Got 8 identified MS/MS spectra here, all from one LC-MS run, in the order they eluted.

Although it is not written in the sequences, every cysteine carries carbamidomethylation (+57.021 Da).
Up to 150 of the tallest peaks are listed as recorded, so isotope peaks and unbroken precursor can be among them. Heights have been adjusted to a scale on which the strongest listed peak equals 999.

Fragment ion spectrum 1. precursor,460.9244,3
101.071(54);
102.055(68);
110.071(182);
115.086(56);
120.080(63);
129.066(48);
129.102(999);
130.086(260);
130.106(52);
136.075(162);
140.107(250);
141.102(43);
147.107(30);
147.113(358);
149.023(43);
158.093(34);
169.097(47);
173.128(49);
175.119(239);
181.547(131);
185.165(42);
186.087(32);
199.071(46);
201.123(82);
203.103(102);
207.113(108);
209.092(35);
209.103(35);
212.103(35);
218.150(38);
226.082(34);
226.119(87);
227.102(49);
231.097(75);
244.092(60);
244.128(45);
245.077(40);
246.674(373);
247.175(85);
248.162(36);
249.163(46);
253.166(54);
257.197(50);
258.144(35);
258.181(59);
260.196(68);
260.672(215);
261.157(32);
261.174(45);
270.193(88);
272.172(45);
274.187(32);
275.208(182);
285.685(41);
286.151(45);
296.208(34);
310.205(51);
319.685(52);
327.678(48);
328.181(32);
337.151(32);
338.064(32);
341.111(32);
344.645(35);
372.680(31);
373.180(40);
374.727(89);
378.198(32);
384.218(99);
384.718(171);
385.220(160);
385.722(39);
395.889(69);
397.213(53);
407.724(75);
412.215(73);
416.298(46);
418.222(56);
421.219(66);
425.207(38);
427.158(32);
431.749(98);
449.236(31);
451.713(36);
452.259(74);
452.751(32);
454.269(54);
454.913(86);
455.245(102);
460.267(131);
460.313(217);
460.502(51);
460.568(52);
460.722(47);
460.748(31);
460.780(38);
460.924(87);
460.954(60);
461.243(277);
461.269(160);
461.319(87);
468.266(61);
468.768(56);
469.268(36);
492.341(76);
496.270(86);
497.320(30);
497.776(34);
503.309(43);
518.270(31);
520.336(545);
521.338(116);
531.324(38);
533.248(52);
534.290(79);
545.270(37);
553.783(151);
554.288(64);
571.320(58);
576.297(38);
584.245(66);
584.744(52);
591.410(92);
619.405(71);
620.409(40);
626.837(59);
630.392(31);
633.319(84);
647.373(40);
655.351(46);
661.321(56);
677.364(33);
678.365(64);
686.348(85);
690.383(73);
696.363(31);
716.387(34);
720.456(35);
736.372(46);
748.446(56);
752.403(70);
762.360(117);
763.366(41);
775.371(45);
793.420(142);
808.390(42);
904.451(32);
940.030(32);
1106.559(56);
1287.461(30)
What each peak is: 102.055 immonium E, 110.071 immonium H, 129.102 y(1)-H2O, 130.086 y(1)-NH3, 130.106 y(1)-H2O isotope, 147.113 y(1), 253.166 b(2)-NH3, 257.197 y(2)-H2O, 258.181 y(2)-NH3, 260.672 b(4)++, 261.174 b(4)++ isotope, 270.193 b(2), 275.208 y(2), 310.205 b(5)++, 372.680 y(6)-H2O++, 374.727 b(6)++, 431.749 b(7)++, 455.245 precursor-NH3+++, 460.924 precursor+++, 492.341 a(4), 496.270 b(8)++, 503.309 b(4)-NH3, 520.336 b(4), 521.338 b(4) isotope, 545.270 b(9)-NH3++, 553.783 b(9)++, 554.288 b(9)++ isotope, 591.410 a(5), 619.405 b(5), 620.409 b(5) isotope, 633.319 y(5), 720.456 a(6), 748.446 b(6), 762.360 y(6), 763.366 y(6) isotope, 1106.559 b(9)
Call: IRLHVENEDKK
Probability correct: 99%
Cleavages seen: 8 of 10; Species: Homo sapiens

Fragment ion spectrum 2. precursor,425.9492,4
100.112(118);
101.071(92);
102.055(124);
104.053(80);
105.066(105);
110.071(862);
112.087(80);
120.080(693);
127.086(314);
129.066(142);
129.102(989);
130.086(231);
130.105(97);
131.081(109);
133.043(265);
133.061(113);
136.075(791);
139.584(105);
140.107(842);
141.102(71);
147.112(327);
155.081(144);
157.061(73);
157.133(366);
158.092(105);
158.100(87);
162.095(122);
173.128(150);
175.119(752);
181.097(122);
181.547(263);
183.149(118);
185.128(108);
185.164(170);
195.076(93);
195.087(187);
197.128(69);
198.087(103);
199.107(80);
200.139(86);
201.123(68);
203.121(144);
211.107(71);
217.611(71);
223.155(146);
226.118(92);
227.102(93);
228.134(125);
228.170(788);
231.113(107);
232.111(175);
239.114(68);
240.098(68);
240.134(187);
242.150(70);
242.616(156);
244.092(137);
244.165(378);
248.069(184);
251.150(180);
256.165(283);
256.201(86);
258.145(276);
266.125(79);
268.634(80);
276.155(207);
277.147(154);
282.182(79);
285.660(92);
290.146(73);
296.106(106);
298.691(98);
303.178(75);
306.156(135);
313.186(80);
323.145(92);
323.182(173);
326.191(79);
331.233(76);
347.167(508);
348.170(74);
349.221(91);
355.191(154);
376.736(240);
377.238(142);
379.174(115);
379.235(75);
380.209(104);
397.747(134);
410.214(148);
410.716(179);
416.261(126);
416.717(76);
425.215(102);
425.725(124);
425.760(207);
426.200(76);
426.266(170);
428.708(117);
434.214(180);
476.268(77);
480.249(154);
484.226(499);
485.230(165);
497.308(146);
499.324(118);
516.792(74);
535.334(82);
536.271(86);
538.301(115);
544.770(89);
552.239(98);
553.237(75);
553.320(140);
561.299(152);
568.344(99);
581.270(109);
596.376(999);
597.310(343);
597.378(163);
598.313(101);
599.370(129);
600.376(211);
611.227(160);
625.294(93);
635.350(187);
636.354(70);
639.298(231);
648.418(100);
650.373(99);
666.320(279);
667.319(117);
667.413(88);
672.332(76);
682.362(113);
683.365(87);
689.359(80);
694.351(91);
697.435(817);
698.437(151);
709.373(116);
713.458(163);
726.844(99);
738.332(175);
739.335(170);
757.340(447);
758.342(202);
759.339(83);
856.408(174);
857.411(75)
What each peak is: 101.071 immonium Q, 110.071 immonium H, 112.087 immonium R-NH3, 120.080 immonium F, 133.043 immonium C(cam), 158.092 y(1)-NH3, 162.095 b(3)++, 175.119 y(1), 217.611 b(4)-NH3++, 242.616 y(4)++, 290.146 y(2), 306.156 b(3)-NH3, 323.145 internal GHQ, 323.182 b(3), 347.167 y(3), 348.170 y(3) isotope, 379.174 y(6)++, 428.708 y(7)++, 434.214 b(4)-NH3, 484.226 y(4), 485.230 y(4) isotope, 552.239 y(9)++, 597.310 y(5), 598.313 y(5) isotope, 757.340 y(6), 758.342 y(6) isotope, 759.339 y(6) 2nd isotope, 856.408 y(7), 857.411 y(7) isotope
Call: KGHQFSCVCLHGDR
Probability correct: 99%
Cleavages seen: 9 of 13; Species: Homo sapiens

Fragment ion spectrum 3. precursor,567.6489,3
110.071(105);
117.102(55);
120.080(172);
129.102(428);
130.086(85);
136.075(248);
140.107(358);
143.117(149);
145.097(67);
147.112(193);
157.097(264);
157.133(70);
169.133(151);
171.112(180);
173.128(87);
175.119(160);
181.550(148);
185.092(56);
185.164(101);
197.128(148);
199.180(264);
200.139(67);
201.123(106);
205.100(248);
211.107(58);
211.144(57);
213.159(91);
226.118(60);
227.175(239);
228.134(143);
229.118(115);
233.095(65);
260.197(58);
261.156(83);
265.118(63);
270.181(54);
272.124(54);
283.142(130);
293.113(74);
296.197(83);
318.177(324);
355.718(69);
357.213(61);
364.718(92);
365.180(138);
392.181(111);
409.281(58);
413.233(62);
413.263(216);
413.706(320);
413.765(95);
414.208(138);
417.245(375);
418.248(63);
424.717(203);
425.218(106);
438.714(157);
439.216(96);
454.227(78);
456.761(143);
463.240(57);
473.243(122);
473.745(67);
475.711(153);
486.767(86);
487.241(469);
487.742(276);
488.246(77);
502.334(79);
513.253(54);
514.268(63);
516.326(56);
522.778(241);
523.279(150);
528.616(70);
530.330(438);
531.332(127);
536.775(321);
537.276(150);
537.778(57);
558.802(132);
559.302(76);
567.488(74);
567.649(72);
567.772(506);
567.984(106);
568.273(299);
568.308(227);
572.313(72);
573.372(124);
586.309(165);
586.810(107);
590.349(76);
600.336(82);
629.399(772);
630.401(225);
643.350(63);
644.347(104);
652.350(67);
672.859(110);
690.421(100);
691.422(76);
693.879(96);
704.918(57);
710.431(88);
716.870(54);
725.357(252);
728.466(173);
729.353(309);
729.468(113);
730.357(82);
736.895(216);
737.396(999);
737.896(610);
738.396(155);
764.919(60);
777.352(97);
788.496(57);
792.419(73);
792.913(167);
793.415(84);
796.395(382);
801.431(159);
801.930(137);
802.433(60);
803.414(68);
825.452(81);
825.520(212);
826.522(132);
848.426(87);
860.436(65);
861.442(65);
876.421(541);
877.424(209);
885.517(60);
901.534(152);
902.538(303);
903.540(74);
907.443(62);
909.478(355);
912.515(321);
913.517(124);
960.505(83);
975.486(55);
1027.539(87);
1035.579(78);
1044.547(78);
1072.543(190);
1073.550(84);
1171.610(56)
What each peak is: 120.080 immonium F, 129.102 y(1)-H2O, 130.086 y(1)-NH3, 147.112 y(1), 211.144 b(2)-NH3, 261.156 y(2), 296.197 internal PVV, 318.177 y(3), 365.180 b(6)++, 409.281 internal PVVL, 413.263 y(8)++, 413.765 y(8)++ isotope, 417.245 y(4), 418.248 y(4) isotope, 438.714 b(7)++, 439.216 b(7)++ isotope, 487.241 b(8)++, 487.742 b(8)++ isotope, 488.246 b(8)++ 2nd isotope, 530.330 y(5), 531.332 y(5) isotope, 536.775 b(9)++, 537.276 b(9)++ isotope, 537.778 b(9)++ 2nd isotope, 567.649 precursor+++, 567.984 precursor+++ isotope, 586.309 b(10)++, 586.810 b(10)++ isotope, 629.399 y(6), 630.401 y(6) isotope, 728.466 y(7), 729.353 b(6), 729.468 y(7) isotope, 730.357 b(6) isotope, 737.396 y(13)++, 737.896 y(13)++ isotope, 738.396 y(13)++ 2nd isotope, 801.431 y(14)++, 801.930 y(14)++ isotope, 802.433 y(14)++ 2nd isotope, 825.520 y(8), 826.522 y(8) isotope, 848.426 a(7), 876.421 b(7), 877.424 b(7) isotope, 1044.547 a(9), 1072.543 b(9), 1073.550 b(9) isotope, 1171.610 b(10)
Call: VKDRDDFPVVLVGNK
Probability correct: 99%
Cleavages seen: 11 of 14; Species: Homo sapiens
Probably mixed in: VAVEYLDPSPEVQKK (3+), giving 171.112 b(2), 270.181 b(3), 502.334 y(4), 912.515 y(8), 1027.539 y(9)

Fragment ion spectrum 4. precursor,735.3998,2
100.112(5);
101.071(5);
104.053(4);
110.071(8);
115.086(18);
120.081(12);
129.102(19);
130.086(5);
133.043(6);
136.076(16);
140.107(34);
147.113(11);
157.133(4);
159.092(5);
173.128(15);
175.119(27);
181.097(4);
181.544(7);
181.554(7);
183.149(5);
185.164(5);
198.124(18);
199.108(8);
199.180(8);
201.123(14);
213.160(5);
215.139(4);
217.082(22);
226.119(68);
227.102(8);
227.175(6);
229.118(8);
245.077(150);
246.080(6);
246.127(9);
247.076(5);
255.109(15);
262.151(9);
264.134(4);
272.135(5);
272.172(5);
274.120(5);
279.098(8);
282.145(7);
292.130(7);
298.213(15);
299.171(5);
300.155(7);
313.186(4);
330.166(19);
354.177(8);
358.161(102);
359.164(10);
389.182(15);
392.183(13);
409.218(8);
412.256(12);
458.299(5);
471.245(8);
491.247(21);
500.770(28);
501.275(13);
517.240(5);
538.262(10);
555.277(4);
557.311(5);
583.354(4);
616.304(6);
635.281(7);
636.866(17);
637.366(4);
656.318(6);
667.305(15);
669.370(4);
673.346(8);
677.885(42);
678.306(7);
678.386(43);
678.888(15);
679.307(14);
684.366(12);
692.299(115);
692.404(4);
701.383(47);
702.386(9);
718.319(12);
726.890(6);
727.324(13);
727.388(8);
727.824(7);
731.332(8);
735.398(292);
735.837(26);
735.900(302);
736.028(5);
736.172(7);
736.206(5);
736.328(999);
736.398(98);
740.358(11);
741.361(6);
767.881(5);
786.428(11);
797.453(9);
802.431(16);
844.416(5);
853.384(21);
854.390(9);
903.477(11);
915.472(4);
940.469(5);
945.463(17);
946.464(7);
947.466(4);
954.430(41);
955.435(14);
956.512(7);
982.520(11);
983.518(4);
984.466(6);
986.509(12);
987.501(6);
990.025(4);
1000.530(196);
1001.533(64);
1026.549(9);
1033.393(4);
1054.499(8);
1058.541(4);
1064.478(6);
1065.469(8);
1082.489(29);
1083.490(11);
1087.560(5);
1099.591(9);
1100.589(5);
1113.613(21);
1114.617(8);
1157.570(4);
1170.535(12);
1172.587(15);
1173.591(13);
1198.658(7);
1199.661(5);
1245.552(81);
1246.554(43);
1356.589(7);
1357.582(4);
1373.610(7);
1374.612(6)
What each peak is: 101.071 immonium Q, 133.043 immonium C(cam), 175.119 y(1), 255.109 b(2)-NH3, 272.135 b(2), 354.177 b(3)-NH3, 656.318 y(5)-NH3, 669.370 y(11)-NH3++, 673.346 y(5), 677.885 y(11)++, 678.386 y(11)++ isotope, 678.888 y(11)++ 2nd isotope, 684.366 b(6), 726.890 precursor-NH3++, 727.388 precursor-NH3++ isotope, 735.398 precursor++, 735.900 precursor++ isotope, 786.428 y(6), 797.453 b(7), 915.472 y(7), 986.509 y(8), 1099.591 y(9), 1100.589 y(9) isotope, 1198.658 y(10), 1199.661 y(10) isotope
Call: DRVLAELPQCLR
Probability correct: 90%
Cleavages seen: 8 of 11; Species: Homo sapiens
Probably mixed in: PQYQTWEEFSR (2+), giving 226.119 b(2), 262.151 y(2), 389.182 b(3), 409.218 y(3), 517.240 b(4), 538.262 y(4), 667.305 y(5), 853.384 y(6), 954.430 y(7), 1082.489 y(8), 1245.552 y(9), 1373.610 y(10)

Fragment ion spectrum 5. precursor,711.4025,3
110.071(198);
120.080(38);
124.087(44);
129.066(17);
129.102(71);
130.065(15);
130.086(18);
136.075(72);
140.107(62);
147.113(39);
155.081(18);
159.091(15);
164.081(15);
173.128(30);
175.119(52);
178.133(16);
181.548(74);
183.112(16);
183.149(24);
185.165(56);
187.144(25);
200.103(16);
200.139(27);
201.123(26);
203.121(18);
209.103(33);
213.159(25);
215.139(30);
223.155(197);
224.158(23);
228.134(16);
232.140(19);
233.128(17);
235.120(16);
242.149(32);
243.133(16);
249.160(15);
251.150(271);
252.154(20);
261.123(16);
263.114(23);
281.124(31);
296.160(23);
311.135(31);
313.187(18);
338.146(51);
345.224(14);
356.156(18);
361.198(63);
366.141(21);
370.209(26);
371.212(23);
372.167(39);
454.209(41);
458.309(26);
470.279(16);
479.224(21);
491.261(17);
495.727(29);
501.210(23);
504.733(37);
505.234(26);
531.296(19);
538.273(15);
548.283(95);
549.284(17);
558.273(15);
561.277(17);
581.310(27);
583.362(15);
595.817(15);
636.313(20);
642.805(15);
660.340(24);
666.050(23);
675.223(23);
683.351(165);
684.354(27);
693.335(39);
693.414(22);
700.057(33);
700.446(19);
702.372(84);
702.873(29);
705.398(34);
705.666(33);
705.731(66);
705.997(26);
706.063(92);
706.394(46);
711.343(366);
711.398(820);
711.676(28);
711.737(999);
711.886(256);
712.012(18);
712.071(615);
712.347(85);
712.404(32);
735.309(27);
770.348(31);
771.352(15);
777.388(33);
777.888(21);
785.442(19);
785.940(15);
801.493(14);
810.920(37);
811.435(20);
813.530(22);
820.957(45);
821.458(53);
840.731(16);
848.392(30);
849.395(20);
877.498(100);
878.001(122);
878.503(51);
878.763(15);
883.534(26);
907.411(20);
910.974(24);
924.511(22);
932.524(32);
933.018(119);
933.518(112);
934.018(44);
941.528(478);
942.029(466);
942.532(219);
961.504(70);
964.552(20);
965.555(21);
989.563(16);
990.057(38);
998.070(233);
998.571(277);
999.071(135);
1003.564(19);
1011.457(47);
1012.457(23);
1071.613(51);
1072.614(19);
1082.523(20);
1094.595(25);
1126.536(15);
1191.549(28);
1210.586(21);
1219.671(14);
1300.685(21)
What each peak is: 110.071 immonium H, 175.119 y(1), 200.139 internal LN-CO, 215.139 internal EL-CO, 223.155 a(2), 224.158 a(2) isotope, 228.134 internal LN, 232.140 y(2), 242.149 internal LQ, 243.133 internal EL, 251.150 b(2), 252.154 b(2) isotope, 313.187 internal QLA, 345.224 y(3), 361.198 b(3)-H2O, 458.309 y(4), 531.296 b(9)++, 595.817 b(10)++, 660.340 b(11)++, 700.446 y(6), 705.398 precursor-H2O+++, 705.731 precursor-NH3+++, 706.063 precursor-NH3+++ isotope, 706.394 precursor-NH3+++ 2nd isotope, 711.398 precursor+++, 711.737 precursor+++ isotope, 712.071 precursor+++ 2nd isotope, 712.404 precursor+++ 3rd isotope, 785.442 y(13)++, 785.940 y(13)++ isotope, 813.530 y(7), 820.957 y(14)++, 821.458 y(14)++ isotope, 877.498 y(15)++, 878.001 y(15)++ isotope, 878.503 y(15)++ 2nd isotope, 932.524 y(16)-H2O++, 933.018 y(16)-NH3++, 933.518 y(16)-NH3++ isotope, 934.018 y(16)-NH3++ 2nd isotope, 941.528 y(16)++, 942.029 y(16)++ isotope, 942.532 y(16)++ 2nd isotope, 989.563 y(17)-NH3++, 998.070 y(17)++, 998.571 y(17)++ isotope, 999.071 y(17)++ 2nd isotope, 1071.613 y(9), 1072.614 y(9) isotope, 1300.685 y(11)
Call: HLQLAIRNDEELNKLLGR
Probability correct: 99%
Cleavages seen: 14 of 17

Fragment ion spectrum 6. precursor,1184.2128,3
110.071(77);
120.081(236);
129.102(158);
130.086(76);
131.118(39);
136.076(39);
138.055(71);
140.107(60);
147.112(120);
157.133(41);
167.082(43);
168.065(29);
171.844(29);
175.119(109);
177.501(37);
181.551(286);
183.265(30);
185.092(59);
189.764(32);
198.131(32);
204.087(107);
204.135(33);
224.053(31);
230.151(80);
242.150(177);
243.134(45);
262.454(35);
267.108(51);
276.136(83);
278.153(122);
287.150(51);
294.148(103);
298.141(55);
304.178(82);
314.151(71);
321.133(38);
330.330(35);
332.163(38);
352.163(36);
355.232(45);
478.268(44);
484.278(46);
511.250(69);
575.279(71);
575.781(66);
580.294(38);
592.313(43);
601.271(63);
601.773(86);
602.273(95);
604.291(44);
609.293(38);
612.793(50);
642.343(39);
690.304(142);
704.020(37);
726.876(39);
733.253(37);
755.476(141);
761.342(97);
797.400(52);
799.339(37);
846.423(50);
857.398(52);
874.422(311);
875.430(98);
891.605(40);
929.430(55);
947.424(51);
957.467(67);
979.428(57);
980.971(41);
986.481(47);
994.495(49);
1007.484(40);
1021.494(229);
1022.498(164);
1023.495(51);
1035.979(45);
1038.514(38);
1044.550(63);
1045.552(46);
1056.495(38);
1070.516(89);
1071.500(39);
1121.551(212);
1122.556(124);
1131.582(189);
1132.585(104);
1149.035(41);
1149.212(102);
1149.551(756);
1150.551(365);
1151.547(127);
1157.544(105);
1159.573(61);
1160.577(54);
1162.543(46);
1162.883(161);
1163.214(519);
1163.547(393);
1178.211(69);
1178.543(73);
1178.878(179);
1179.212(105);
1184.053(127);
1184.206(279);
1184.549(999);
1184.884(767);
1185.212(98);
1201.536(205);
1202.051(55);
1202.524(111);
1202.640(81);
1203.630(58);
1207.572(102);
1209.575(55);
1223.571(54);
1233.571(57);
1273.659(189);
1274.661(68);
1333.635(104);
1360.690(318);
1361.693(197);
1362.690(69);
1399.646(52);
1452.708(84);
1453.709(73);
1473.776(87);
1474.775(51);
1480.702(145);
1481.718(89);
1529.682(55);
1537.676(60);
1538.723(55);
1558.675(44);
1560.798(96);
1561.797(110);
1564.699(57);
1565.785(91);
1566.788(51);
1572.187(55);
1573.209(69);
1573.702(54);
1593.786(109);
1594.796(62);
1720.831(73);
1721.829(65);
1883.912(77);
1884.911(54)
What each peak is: 110.071 immonium H, 120.081 immonium F, 129.102 y(1)-H2O, 130.086 y(1)-NH3, 147.112 y(1), 278.153 y(2), 287.150 b(2)-NH3, 298.141 internal PEA, 304.178 b(2), 314.151 internal PSF-H2O, 332.163 internal PSF, 478.268 y(4), 511.250 b(8)++, 575.279 b(9)++, 575.781 b(9)++ isotope, 592.313 y(5), 604.291 y(10)++, 690.304 b(5), 761.342 b(6), 797.400 b(13)++, 846.423 a(7), 857.398 b(7)-NH3, 874.422 b(7), 875.430 b(7) isotope, 947.424 y(17)-CH4SO++, 979.428 y(17)++, 1021.494 b(8), 1022.498 b(8) isotope, 1023.495 b(8) 2nd isotope, 1035.979 y(18)++, 1070.516 y(9), 1121.551 a(9), 1122.556 a(9) isotope, 1149.551 b(9), 1150.551 b(9) isotope, 1151.547 b(9) 2nd isotope, 1162.883 precursor-CH4SO+++, 1163.214 precursor-CH4SO+++ isotope, 1163.547 precursor-CH4SO+++ 2nd isotope, 1178.211 precursor-H2O+++, 1178.543 precursor-H2O+++ isotope, 1178.878 precursor-H2O+++ 2nd isotope, 1179.212 precursor-H2O+++ 3rd isotope, 1184.206 precursor+++, 1184.549 precursor+++ isotope, 1184.884 precursor+++ 2nd isotope, 1185.212 precursor+++ 3rd isotope, 1201.536 y(21)++, 1207.572 y(10), 1333.635 b(11), 1452.708 a(12), 1453.709 a(12) isotope, 1480.702 b(12), 1481.718 b(12) isotope, 1565.785 a(13), 1566.788 a(13) isotope, 1572.187 b(27)-NH3++, 1593.786 b(13), 1594.796 b(13) isotope
Call: FRCPEALFQPSFLGM(+15.99)ESCGIHETTFNSIMK
Probability correct: 99%
Cleavages seen: 15 of 29
Probably mixed in: LQLEYCSLSAASCEPLASVLR (2+), giving 175.119 y(1), 242.150 b(2), 355.232 b(3), 484.278 b(4), 755.476 y(7), 1007.484 b(8), 1044.550 y(9), 1131.582 y(10), 1273.659 y(12), 1360.690 y(13), 1473.776 y(14), 1560.798 y(15), 1720.831 y(16)

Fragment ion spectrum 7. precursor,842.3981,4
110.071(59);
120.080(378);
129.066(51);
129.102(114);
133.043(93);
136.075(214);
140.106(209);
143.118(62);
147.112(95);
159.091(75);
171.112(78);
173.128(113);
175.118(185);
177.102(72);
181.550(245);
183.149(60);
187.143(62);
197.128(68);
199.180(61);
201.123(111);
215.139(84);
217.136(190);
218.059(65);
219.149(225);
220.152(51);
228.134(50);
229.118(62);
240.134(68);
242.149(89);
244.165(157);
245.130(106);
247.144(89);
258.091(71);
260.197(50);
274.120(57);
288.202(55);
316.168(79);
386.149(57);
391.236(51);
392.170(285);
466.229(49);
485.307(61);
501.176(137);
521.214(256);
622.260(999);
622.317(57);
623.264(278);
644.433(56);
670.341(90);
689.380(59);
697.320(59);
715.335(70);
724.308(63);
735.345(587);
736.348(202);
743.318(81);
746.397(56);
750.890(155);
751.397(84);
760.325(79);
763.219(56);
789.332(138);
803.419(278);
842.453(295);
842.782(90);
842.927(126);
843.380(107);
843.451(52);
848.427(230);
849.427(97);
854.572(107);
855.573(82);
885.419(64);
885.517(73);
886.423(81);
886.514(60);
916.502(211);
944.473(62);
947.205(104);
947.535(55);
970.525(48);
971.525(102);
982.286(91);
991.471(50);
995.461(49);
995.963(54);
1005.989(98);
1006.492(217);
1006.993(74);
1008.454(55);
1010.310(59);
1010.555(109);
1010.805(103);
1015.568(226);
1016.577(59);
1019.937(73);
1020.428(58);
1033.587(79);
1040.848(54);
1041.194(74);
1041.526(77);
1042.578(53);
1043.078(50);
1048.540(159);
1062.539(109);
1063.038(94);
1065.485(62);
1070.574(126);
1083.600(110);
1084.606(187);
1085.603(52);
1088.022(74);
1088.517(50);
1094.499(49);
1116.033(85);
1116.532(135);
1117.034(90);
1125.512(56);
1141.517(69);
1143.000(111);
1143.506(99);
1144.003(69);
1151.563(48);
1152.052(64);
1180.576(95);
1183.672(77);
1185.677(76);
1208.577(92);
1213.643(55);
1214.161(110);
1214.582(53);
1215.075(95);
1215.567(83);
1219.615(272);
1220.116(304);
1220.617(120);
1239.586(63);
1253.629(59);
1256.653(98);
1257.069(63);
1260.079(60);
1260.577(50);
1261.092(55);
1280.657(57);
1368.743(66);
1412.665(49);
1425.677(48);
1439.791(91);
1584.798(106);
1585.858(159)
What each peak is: 110.071 immonium H, 120.080 immonium F, 129.066 b(2), 133.043 immonium C(cam), 136.075 immonium Y, 175.118 y(1), 242.149 b(3), 386.149 internal PCQ, 392.170 y(3), 501.176 internal PCQD, 521.214 y(4), 622.260 y(5), 623.264 y(5) isotope, 724.308 b(7)-H2O, 735.345 y(6), 736.348 y(6) isotope, 848.427 y(7), 849.427 y(7) isotope, 1005.989 b(18)++, 1006.492 b(18)++ isotope, 1006.993 b(18)++ 2nd isotope, 1008.454 y(8), 1065.485 y(9), 1116.033 b(20)++, 1116.532 b(20)++ isotope, 1117.034 b(20)++ 2nd isotope, 1260.079 b(23)++, 1260.577 b(23)++ isotope, 1425.677 y(25)-H2O++
Call: AGLPCQDLEFVQFHPTGIYGAGCLITEGCR
Probability correct: 90%
Cleavages seen: 12 of 29; Species: Homo sapiens

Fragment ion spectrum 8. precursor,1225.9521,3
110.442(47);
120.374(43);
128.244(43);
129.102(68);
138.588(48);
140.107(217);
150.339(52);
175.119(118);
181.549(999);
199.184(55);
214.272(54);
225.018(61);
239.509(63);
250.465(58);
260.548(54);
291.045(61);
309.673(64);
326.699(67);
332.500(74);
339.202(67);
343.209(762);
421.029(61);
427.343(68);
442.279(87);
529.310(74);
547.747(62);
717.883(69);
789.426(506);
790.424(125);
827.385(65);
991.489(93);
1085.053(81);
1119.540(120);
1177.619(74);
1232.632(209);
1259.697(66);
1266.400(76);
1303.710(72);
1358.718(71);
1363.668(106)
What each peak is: 175.119 y(1), 343.209 y(3), 442.279 y(4), 529.310 y(5), 789.426 y(7), 790.424 y(7) isotope, 991.489 y(9), 1119.540 y(10), 1232.632 y(11), 1363.668 y(12)
Call: DMPPAFIKVENACTKLVQAAQMLQSDPYSVPAR
Probability correct: 90%
Cleavages seen: 9 of 32; Species: Homo sapiens

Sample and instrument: The study's record names Escherichia coli and Homo sapiens. Sample details: strain: A549; material: cells; treatment: 4% formaldehyde fixation; dose: 1 mM labeling reagent; time: 30 min labeling; medium: Ham's F-12K with 10% FBS. Protease for the digest: trypsin. Spectra were recorded on Orbitrap Eclipse using HCD fragmentation.